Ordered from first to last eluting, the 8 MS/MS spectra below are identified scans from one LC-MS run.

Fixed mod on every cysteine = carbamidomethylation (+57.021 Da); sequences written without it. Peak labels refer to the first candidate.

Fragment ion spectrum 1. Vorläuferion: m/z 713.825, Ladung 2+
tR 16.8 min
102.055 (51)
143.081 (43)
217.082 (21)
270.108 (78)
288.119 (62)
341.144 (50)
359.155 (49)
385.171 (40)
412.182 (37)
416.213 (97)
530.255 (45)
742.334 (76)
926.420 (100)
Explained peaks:
416.213	y4+
530.255	y5+
742.334	y7+
926.420	y9+
288.119	b3+
359.155	b4+
270.108	b3-H2O+
341.144	b4-H2O+
412.182	b5-H2O+
143.081	internal AA
217.082	internal SE
102.055	imm E
Likeliest peptide: ASEAAAPSPDNPGDK
Estimated confidence: highly likely
Next best: none
Intensity explained: 95%; Bond coverage: 6 of 14; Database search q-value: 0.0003; Species: Equus caballus

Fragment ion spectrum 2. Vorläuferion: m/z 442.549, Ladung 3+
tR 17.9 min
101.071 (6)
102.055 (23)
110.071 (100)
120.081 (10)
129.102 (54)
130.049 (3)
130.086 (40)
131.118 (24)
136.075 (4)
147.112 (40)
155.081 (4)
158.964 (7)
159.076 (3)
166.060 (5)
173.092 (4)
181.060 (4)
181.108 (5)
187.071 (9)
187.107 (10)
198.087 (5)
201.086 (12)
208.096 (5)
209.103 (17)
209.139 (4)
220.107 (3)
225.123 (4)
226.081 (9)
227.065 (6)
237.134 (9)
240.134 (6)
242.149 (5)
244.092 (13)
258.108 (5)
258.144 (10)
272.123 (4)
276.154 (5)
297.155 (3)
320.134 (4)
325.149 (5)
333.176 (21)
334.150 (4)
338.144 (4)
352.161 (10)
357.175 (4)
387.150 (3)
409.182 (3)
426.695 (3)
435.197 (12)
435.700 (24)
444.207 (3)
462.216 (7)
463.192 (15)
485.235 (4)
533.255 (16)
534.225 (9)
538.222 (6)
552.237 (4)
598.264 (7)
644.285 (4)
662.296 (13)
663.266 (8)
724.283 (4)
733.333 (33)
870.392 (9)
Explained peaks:
147.112	y1+
276.154	y2+
333.176	y3+
462.216	y4+
533.255	y5+
662.296	y6+
733.333	y7+
870.392	y8+
435.700	y8++
485.235	y9++
242.149	b2+
357.175	b3+
297.155	b5++
129.102	y1-H2O+
130.086	y1-NH3+
258.144	y2-H2O+
444.207	y4-H2O+
644.285	y6-H2O+
426.695	y8-H2O++
598.264	y11-NH3++
225.123	b2-NH3+
159.076	internal EG-CO
173.092	internal AE-CO
181.108	internal HA-CO
187.071	internal EG
201.086	internal AE
209.103	internal HA
209.139	internal VH-CO
237.134	internal VH
244.092	internal QD
258.108	internal AEG
272.123	internal AEA
320.134	internal HAE-H2O
338.144	internal HAE
352.161	internal DVH
387.150	internal EAEG
409.182	internal HAEA
101.071	imm Q
102.055	imm E
110.071	imm H
Likeliest peptide: LQDVHAEAEGEK
Estimated confidence: almost certain
Next best: none
Intensity explained: 76%; Bond coverage: 10 of 11; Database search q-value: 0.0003

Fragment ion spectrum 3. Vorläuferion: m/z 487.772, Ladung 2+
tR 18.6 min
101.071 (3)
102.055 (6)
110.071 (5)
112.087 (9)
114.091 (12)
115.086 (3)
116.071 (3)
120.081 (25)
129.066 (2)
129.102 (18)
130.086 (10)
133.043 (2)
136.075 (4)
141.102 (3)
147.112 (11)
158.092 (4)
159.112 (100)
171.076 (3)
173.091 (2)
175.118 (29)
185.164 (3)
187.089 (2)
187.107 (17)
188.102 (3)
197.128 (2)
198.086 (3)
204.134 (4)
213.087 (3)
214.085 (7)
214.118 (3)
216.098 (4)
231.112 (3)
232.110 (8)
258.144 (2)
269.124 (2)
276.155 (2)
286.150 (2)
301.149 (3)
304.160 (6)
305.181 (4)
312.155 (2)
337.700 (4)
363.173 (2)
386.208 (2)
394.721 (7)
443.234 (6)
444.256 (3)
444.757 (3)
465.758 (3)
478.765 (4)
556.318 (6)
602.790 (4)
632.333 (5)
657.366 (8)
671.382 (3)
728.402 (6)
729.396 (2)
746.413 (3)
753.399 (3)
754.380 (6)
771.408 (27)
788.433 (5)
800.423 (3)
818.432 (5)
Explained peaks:
175.118	y1+
304.160	y2+
337.700	y5++
788.433	y6+
394.721	y6++
444.256	y7++
187.107	b2+
301.149	b3+
671.382	b6+
800.423	b7+
158.092	y1-NH3+
286.150	y2-H2O+
443.234	y3-NH3+
556.318	y4-NH3+
657.366	y5-NH3+
771.408	y6-NH3+
386.208	y6-NH3++
159.112	a2+
478.765	precursor-H2O++
188.102	internal NT-CO
198.086	internal NT-H2O
214.118	internal VN
216.098	internal NT
102.055	imm E
112.087	imm R-NH3
444.757	y7++ iso1
Likeliest peptide: SVNTLRER
Estimated confidence: almost certain
Next best: none
Intensity explained: 59%; Bond coverage: 5 of 7; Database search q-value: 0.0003; Species: Equus caballus

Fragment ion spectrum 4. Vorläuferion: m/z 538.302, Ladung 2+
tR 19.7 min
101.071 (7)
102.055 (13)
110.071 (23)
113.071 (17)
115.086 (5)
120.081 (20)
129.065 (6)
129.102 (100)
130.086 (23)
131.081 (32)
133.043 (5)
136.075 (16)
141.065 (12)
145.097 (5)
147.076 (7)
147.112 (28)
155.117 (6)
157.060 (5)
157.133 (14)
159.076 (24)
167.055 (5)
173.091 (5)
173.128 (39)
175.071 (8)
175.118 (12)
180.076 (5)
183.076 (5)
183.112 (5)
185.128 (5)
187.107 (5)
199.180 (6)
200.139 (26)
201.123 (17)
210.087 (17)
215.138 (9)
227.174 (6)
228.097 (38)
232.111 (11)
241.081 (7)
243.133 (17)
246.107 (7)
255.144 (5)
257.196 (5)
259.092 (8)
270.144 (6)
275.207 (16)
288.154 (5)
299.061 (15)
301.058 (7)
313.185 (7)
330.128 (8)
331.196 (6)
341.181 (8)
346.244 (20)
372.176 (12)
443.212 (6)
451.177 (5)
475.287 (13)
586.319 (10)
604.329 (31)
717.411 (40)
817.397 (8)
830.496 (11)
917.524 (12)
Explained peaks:
147.112	y1+
275.207	y2+
346.244	y3+
475.287	y4+
604.329	y5+
717.411	y6+
830.496	y7+
917.524	y8+
159.076	b2+
246.107	b3+
129.102	y1-H2O+
130.086	y1-NH3+
257.196	y2-H2O+
586.319	y5-H2O+
141.065	b2-H2O+
228.097	b3-H2O+
341.181	b4-H2O+
131.081	a2+
270.144	internal SSL-H2O
288.154	internal SSL
330.128	internal EEA
372.176	internal IEE
443.212	internal IEEA
102.055	imm E
Likeliest peptide: ASSLIEEAKK
Estimated confidence: almost certain
Next best: none
Intensity explained: 54%; Bond coverage: 8 of 9; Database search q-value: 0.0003; Species: Equus caballus

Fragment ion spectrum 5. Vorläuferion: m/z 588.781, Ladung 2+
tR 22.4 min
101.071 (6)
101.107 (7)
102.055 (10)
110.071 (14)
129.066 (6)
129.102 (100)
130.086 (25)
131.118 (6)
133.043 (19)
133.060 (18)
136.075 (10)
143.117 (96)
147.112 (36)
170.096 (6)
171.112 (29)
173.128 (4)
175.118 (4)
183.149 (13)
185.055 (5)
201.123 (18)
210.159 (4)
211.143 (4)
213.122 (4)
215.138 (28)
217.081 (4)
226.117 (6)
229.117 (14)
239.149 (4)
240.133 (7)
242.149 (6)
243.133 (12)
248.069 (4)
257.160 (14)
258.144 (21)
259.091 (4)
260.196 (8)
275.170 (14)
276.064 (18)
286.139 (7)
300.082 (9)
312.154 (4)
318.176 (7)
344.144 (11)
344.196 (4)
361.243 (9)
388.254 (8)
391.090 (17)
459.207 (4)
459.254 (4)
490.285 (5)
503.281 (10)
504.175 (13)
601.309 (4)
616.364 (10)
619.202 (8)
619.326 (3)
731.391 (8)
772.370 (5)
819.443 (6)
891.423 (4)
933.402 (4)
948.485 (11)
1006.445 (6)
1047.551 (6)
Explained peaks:
147.112	y1+
275.170	y2+
388.254	y3+
503.281	y4+
616.364	y5+
731.391	y6+
891.423	y7+
1006.445	y8+
171.112	b2+
286.139	b3+
129.102	y1-H2O+
130.086	y1-NH3+
257.160	y2-H2O+
143.117	a2+
258.144	a3+
344.144	internal DID
391.090	internal DCD
504.175	internal LDCD
101.071	imm Q
101.107	imm K
133.043	imm C(cam)
Likeliest peptide: GLDCDIDIQK
Estimated confidence: almost certain
Next best: none
Intensity explained: 58%; Bond coverage: 8 of 9; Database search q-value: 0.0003; Species: Equus caballus
Probable co-eluting peptide: KVESLEETLK (2+), giving y2+ 260.196, y3+ 361.243, y4+ 490.285, y5+ 619.326, y7+ 819.443, y8+ 948.485, y9+ 1047.551

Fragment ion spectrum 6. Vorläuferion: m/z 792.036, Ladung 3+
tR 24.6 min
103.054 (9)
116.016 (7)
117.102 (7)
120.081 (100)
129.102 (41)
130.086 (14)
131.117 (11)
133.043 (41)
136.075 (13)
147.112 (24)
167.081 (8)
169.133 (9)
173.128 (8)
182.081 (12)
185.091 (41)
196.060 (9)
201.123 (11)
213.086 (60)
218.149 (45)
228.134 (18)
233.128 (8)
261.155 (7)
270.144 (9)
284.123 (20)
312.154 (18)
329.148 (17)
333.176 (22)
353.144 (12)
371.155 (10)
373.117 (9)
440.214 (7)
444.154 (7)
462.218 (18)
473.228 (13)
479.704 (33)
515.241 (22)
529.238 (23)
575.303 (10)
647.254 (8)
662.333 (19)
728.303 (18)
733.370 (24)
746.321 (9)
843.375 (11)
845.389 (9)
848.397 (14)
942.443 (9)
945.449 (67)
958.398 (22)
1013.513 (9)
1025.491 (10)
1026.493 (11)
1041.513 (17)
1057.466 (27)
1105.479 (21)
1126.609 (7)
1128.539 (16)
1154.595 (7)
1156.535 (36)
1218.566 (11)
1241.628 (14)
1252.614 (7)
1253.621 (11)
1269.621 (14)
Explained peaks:
147.112	y1+
218.149	y2+
333.176	y3+
462.218	y4+
575.303	y5+
662.333	y6+
733.370	y7+
848.397	y8+
945.449	y9+
473.228	y9++
1105.479	y10+
1218.566	y11+
213.086	b2+
312.154	b3+
440.214	b4+
843.375	b7+
958.398	b8+
479.704	b8++
1057.466	b9+
529.238	b9++
1156.535	b10+
1269.621	b11+
129.102	y1-H2O+
130.086	y1-NH3+
201.123	y2-NH3+
185.091	a2+
1128.539	a10+
1241.628	a11+
228.134	internal VQ
284.123	internal PDA
371.155	internal PDAS
373.117	internal CPD
444.154	internal CPDA
133.043	imm C(cam)
Likeliest peptide: DPVQCSRDVVICPDASLEDAK
Estimated confidence: almost certain
Next best: none
Intensity explained: 66%; Bond coverage: 17 of 20; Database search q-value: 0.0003; Species: Equus caballus

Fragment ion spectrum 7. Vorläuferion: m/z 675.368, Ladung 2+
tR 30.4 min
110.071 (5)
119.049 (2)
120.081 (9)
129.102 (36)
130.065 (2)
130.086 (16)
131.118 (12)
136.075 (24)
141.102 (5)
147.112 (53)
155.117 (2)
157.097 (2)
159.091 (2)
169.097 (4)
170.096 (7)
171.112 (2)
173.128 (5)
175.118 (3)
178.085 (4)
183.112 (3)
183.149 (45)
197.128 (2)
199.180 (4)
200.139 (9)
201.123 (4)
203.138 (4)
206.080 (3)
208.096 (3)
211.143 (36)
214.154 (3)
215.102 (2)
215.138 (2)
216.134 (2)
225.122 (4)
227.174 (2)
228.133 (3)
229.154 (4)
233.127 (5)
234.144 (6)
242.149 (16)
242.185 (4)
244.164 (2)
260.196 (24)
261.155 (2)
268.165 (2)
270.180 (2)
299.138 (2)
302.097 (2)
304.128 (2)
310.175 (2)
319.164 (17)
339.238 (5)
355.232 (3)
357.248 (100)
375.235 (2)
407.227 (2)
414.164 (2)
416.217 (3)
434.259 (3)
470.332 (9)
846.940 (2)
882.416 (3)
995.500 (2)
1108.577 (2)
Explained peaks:
147.112	y1+
234.144	y2+
434.259	y4+
882.416	y8+
995.500	y9+
1108.577	y10+
242.149	b2+
355.232	b3+
129.102	y1-H2O+
130.086	y1-NH3+
216.134	y2-H2O+
225.122	b2-NH3+
214.154	a2+
302.097	internal DDA
120.081	imm F
Likeliest peptide: LQLIDDAFSLSK
Estimated confidence: almost certain
Next best: none
Intensity explained: 29%; Bond coverage: 6 of 11; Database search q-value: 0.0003; Species: Equus caballus

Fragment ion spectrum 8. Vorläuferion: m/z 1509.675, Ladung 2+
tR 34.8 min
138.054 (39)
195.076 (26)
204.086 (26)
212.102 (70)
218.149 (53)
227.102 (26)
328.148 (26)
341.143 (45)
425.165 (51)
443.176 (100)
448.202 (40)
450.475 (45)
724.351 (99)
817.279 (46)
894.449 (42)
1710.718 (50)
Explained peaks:
218.149	y2+
448.202	y4+
724.351	y6+
894.449	y8+
1710.718	y14+
212.102	b2+
341.143	b3+
195.076	b2-NH3+
425.165	b4-NH3+
227.102	internal PE
328.148	internal PET
443.176	internal PETD
817.279	internal PWCEED
Likeliest peptide: NPETDTYILFNPWCEEDAVYLDDAK
Estimated confidence: highly likely
Next best: none
Intensity explained: 86%; Bond coverage: 7 of 24; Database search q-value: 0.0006; Species: Equus caballus

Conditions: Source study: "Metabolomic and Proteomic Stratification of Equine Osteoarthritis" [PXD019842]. The sample under study is from Equus caballus. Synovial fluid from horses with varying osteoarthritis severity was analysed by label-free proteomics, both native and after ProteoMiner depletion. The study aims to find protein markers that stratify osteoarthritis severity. Sample details: material: synovial fluid; extract: ProteoMiner depleted. Cleavage enzyme: trypsin. Mass spectrometer: Q Exactive.